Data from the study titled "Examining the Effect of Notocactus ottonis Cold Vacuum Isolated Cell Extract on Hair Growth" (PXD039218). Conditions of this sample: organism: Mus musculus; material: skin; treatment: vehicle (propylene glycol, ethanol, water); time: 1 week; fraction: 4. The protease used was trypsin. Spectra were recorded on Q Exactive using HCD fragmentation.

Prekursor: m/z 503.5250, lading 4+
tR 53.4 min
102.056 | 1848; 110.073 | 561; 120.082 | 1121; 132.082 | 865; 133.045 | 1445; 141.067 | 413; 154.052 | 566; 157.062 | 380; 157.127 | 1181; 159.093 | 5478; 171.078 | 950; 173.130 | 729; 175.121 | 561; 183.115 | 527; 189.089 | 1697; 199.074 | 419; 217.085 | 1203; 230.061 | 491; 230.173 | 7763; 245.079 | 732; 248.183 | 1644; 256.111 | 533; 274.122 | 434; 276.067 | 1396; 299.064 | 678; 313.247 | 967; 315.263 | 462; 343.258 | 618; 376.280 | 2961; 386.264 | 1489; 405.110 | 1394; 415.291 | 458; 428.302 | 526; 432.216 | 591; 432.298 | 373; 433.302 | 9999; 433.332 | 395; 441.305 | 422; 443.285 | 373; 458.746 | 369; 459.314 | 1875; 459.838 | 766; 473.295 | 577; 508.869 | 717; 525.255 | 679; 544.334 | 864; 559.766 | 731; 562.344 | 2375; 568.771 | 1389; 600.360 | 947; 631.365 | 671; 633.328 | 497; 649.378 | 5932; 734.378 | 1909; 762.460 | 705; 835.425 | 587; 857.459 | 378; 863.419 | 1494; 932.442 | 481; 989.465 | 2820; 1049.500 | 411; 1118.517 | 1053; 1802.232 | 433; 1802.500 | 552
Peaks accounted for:
376.280  y1 +K[TMT6plex]
433.302  y2 +G
562.344  y3 +E
649.378  y4 +S
762.460  y5 +I
459.314  b2 +TK[TMT6plex]
734.378  b4 +C[Carbamidomethyl]D
863.419  b5 +E
432.216  b5++
1049.500  b6 +W
525.255  b6++
568.771  b7++ +S
415.291  y2-H2O
544.334  y3-H2O
631.365  y4-H2O
441.305  b2-H2O
1118.517  b7-H2O
559.766  b7-H2O++
835.425  a5
189.089  int SE-CO
199.074  int SE-H2O
217.085  int SE
245.079  int DE
256.111  int WS-H2O
274.122  int WS
276.067  int C[Carbamidomethyl]D
405.110  int C[Carbamidomethyl]DE
633.328  int K[TMT6plex]C[Carbamidomethyl]D
102.056  immonium E
133.045  immonium C(cam)
159.093  immonium W
230.173  intact tag
What it could be:
* TK[TMT6plex]C[Carbamidomethyl]DEWSIISEGK[TMT6plex] - 99%
Modified residues: a TMT 6/10/11-plex tag on K2, carbamidomethylation on C3 and a TMT 6/10/11-plex tag on K13
Chemical formula: C82[13C]8H145N19[15N]2O28S
Mass error: +10.5 ppm
Share of listed intensity explained: 71%
Bond coverage: 10 of 12
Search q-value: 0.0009
Stretches of unproven order: T1-K2, C3-D4